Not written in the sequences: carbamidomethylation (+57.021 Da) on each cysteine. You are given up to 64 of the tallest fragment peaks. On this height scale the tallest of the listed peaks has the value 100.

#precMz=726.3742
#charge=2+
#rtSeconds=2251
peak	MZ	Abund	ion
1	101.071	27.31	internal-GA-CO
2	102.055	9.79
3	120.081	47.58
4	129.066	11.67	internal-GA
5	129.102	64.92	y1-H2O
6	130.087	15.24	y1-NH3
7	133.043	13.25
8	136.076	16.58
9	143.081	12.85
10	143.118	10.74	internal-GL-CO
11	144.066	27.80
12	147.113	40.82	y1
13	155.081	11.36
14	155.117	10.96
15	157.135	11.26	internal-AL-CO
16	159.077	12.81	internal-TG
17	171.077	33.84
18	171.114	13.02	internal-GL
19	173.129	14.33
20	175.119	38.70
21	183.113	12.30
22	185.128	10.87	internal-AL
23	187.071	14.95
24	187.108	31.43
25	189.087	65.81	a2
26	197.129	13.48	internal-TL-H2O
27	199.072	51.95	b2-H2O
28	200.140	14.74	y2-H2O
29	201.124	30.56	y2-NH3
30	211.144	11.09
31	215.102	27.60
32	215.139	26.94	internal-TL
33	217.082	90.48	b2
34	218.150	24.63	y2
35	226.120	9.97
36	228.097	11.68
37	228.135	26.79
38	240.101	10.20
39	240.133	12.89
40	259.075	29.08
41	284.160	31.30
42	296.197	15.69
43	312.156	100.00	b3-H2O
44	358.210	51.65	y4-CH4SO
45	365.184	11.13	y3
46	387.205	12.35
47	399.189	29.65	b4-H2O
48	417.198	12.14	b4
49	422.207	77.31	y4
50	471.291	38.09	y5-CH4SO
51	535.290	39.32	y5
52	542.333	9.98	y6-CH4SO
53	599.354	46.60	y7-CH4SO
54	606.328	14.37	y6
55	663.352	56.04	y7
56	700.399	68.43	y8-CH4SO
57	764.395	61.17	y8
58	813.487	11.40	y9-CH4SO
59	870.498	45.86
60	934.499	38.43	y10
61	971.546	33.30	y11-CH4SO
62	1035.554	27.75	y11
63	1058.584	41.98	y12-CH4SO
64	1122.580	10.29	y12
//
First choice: DTLSTGLTGALGM[Oxidation]AK
How sure: 99%
Lower-ranked matches: none
Modifications: oxidation on M13; Elemental formula: C60H106N16O23S; Calculated monoisotopic mass: 1450.7337 Da; Mass error: +0.1 ppm; Backbone bonds with an ion: 12 of 14; Protein match: Perilipin 4 (PLIN4, A0ABI8ARC9); Organism: Felis catus

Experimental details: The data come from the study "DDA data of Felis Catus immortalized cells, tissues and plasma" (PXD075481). Taxonomy: Felis catus. The sample: material: brain tissue; health: healthy. The digesting enzyme was trypsin. Instrument: Q Exactive HF (fragmentation by HCD).